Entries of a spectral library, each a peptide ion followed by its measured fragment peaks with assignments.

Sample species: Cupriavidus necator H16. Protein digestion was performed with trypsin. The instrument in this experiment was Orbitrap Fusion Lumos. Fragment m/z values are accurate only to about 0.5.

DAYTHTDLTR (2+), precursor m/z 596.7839
109.97	10	imm. H
111.01	20	?
129.88	11	?
135.98	31	imm. Y
140.95	22	?
175.09	19	y1
200.01	15	?
234.93	10	?
240.01	49	?
280.99	12	?
283.11	24	?
286.96	12	?
300.66	10	?
311.11	34	?
344.99	22	?
348.40	16	?
354.95	22	?
355.91	27	?
356.99	65	?
357.98	34	?
358.96	38	?
362.53	40	?
371.55	15	?
374.97	24	?
382.02	14	?
400.04	24	?
403.71	11	?
406.81	12	?
413.00	15	?
414.28	10	?
422.06	42	y7²⁺
441.49	50	?
464.87	15	?
468.84	16	?
480.97	32	?
482.54	17	?
486.82	12	?
494.61	10	?
500.89	17	?
503.60	22	?
504.30	25	y4
505.68	15	?
514.55	16	?
539.27	44	y9²⁺
544.24	11	?
552.87	28	?
561.19	18	?
578.45	17	?
578.93	24	?
587.71	29	precursor-H2O²⁺
588.13	36	?
594.17	12	?
605.22	55	y5
628.19	17	?
634.14	12	?
668.67	12	?
680.24	14	?
742.18	60	y6
799.31	13	?
843.35	20	y7
882.41	100	?
883.41	15	?
924.27	11	?
1096.62	13	?
Confidence in the match: 0.99

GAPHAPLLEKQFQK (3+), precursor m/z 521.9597
129.04	48	b2 or y1-H2O
130.04	32	?
143.03	18	?
146.98	23	y1
148.95	17	?
149.93	21	?
170.97	11	?
187.01	10	?
209.02	28	?
223.00	13	?
235.01	30	?
240.07	16	?
281.01	20	?
281.94	21	?
282.96	19	?
283.96	45	?
298.91	23	?
299.96	29	?
300.95	15	?
301.89	22	?
306.06	20	?
361.81	10	?
395.42	14	?
404.11	13	y3-H2O or y6²⁺
416.00	24	?
416.92	20	?
417.89	63	?
419.18	12	?
421.97	11	?
425.18	10	?
434.08	22	b5
447.20	32	y11³⁺
453.24	10	?
457.98	10	?
460.07	11	?
460.79	10	y7²⁺
464.16	17	?
469.34	10	?
479.22	100	y12³⁺
479.64	32	?
495.09	11	?
495.50	21	?
503.85	26	?
505.98	11	?
516.09	23	precursor-H2O³⁺
517.21	19	?
544.21	11	?
550.24	21	y4
581.75	14	?
601.24	29	y10²⁺
601.78	13	?
639.13	13	?
645.34	13	b12²⁺
670.17	11	?
678.28	11	y5
688.21	14	?
697.23	15	?
702.19	11	?
709.74	19	?
732.74	19	?
807.29	21	y6
886.33	10	b9
1130.53	12	y9
1131.44	18	?
Confidence in the match: 0.99

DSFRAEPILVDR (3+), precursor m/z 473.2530
119.97	5	imm. F
136.06	8	?
175.01	37	y1
183.14	15	?
185.02	9	b2-H2O
187.10	5	?
202.90	9	b2
206.99	6	?
211.04	8	?
212.88	5	?
227.05	7	?
235.02	5	?
251.58	8	y4²⁺
273.04	11	y2-NH3
290.09	20	y2
324.46	7	?
356.65	6	y6²⁺
375.70	6	?
377.76	5	?
385.06	5	?
389.12	62	y3
390.18	19	y3 iso1
393.13	8	b7-H2O²⁺
397.89	6	?
402.08	15	b7²⁺
402.78	7	?
407.43	6	?
409.94	5	?
415.66	6	?
419.71	6	?
427.84	10	?
430.80	6	?
431.97	5	?
435.12	6	?
437.88	30	?
440.81	7	?
455.11	5	?
455.76	20	?
477.02	8	?
485.13	9	y4-NH3
491.74	5	?
502.26	100	y4
503.19	41	y4 iso1
504.14	8	?
505.17	5	?
549.34	6	?
577.24	9	b5
591.19	8	?
601.18	23	?
602.17	5	?
608.81	5	?
615.28	29	y5
625.22	5	?
641.96	6	?
678.30	8	?
706.17	70	b6
707.20	18	b6 iso1
708.27	9	?
712.32	15	y6
774.06	7	?
803.31	10	b7
888.32	9	?
916.31	20	b8
917.36	9	b8 iso1
Confidence in the match: 0.99

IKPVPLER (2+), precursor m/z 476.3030
129.04	66	?
130.02	3	?
148.96	1	?
169.08	8	?
174.99	3	y1
197.07	7	?
221.02	2	?
225.17	1	?
238.94	1	?
242.11	6	b2
257.57	4	y4²⁺
295.02	2	?
353.08	3	?
355.60	6	y6²⁺
369.01	2	?
419.68	3	y7²⁺
420.15	1	?
457.94	1	?
497.17	3	y4-NH3
514.20	23	y4
515.23	5	y4 iso1
613.41	2	?
693.26	2	?
710.30	100	y6
710.90	1	?
711.29	21	?
Confidence in the match: 0.99